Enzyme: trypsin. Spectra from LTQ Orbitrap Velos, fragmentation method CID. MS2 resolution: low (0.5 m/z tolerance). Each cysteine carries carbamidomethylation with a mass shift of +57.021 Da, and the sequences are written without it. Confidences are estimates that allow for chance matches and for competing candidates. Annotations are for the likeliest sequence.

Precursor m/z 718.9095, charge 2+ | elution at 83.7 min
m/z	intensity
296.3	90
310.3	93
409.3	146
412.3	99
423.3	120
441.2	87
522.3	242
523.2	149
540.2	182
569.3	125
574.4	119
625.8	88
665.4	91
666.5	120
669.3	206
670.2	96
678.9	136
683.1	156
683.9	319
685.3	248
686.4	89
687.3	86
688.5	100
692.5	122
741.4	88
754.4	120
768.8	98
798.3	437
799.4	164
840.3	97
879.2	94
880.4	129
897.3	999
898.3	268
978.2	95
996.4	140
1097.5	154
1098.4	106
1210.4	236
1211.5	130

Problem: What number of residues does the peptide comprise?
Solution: It contains 12 residues.

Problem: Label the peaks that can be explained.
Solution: 412.3 = y3; 423.3 = b4-H2O; 441.2 = b4; 522.3 = b5-H2O or y4-H2O; 540.2 = y4 or b5; 669.3 = y5; 670.2 = y5 M+1; 798.3 = y6; 799.4 = y6 M+1; 880.4 = y7-NH3 or b8-NH3; 897.3 = y7; 898.3 = y7 M+1; 996.4 = y8; 1097.5 = y9; 1098.4 = y9 M+1; 1210.4 = y10; 1211.5 = y10 M+1

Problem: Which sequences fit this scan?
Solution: IIITVVEEQEQK[Label:13C(6)15N(2)]
How sure: near certain

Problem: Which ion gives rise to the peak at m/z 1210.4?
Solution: The peak at m/z 1210.4 belongs to y10, i.e. the last 10 residues (ITVVEEQEQK), charge 1+.

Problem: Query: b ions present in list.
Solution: b4.

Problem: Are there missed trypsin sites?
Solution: No, none.